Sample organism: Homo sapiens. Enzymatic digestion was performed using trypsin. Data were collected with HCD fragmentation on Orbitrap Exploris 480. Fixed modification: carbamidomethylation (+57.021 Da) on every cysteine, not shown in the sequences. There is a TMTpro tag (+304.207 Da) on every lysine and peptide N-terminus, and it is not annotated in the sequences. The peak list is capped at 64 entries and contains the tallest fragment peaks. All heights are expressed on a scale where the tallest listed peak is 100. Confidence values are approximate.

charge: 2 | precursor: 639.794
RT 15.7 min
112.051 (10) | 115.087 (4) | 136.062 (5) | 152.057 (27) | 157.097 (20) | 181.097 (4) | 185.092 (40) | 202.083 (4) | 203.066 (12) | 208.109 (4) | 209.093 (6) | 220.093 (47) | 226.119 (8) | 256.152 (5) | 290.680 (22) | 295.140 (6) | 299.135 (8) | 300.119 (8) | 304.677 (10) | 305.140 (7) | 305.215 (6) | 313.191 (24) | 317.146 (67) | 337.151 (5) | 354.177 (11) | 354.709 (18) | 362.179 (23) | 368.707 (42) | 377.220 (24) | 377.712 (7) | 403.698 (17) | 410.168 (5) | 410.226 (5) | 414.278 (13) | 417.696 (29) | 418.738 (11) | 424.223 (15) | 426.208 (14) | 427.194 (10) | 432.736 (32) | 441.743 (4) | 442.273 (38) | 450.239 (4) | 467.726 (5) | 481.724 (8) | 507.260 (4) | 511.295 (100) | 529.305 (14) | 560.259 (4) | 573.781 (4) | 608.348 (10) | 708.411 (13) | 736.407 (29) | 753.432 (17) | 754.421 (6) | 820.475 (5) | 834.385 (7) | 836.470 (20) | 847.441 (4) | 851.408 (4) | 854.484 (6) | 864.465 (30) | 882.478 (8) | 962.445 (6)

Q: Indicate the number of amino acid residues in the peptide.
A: Its length is 8 residues.

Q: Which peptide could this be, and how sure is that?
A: HS[Phospho]PQQPSN
Confidence: high

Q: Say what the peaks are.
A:
m/z 157.097: int PS-CO
m/z 185.092: int PS
m/z 202.083: y2-H2O
m/z 203.066: y2-NH3
m/z 220.093: y2
m/z 226.119: int PQ
m/z 299.135: y3-H2O
m/z 300.119: y3-NH3
m/z 305.215: whole tag
m/z 317.146: y3
m/z 354.177: int PQQ
m/z 368.707: b4-H3PO4 2+
m/z 414.278: a1
m/z 417.696: b4 2+
m/z 427.194: y4-H2O
m/z 432.736: b5-H3PO4 2+
m/z 442.273: b1
m/z 481.724: b5 2+
m/z 511.295: b2-H3PO4
m/z 608.348: b3-H3PO4
m/z 736.407: b4-H3PO4
m/z 834.385: b4
m/z 864.465: b5-H3PO4
m/z 962.445: b5